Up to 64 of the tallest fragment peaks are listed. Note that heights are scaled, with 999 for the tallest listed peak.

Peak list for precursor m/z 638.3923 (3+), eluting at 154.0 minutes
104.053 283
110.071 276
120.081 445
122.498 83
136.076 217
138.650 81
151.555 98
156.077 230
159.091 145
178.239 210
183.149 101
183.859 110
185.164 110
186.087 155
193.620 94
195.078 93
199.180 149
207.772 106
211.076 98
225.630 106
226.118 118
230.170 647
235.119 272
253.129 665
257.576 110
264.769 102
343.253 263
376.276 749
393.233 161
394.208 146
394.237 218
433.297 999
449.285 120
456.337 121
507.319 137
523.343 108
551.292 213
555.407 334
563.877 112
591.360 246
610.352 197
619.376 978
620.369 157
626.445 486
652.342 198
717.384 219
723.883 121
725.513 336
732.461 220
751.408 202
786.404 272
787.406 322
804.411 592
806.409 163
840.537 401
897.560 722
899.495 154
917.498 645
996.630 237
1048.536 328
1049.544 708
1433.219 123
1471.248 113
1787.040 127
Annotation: 159.091 (immonium W), 230.170 (whole tag), 343.253 (b1), 376.276 (y1), 433.297 (y2), 456.337 (b2), 555.407 (b3), 619.376 (y3), 626.445 (b4), 725.513 (b5), 732.461 (y4), 840.537 (b6), 897.560 (b7), 996.630 (b8)
Plausible peptides:
* [+229.1629]-LLVAVDGVNALWGK[+229.1629], probability 99%
PTMs: a TMT 6/10/11-plex tag on the N-terminus and a TMT 6/10/11-plex tag on K14; Chemical formula: C84[13C]8H151N19[15N]2O22; Calculated mass: 1912.1552 Da; Explained intensity: 39%; Bonds covered: 12 of 13; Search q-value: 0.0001; Protein: Small ribosomal subunit protein mS29 (DAP3, A0ABI7WXA9); Protein positions: 302-315; Species: Felis catus; Observed mass: 1912.155 Da; Stretches of unproven order: N9-A10

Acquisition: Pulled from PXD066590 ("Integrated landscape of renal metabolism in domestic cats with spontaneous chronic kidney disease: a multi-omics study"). The sample was prepared from Felis catus. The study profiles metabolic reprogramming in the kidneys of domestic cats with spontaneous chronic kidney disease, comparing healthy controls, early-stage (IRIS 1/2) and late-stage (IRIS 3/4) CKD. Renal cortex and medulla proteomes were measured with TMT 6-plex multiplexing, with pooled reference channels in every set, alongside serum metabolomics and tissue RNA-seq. The sample: material: kidney medulla. Peptides were generated by digestion with trypsin. These spectra were measured on Orbitrap Fusion Lumos.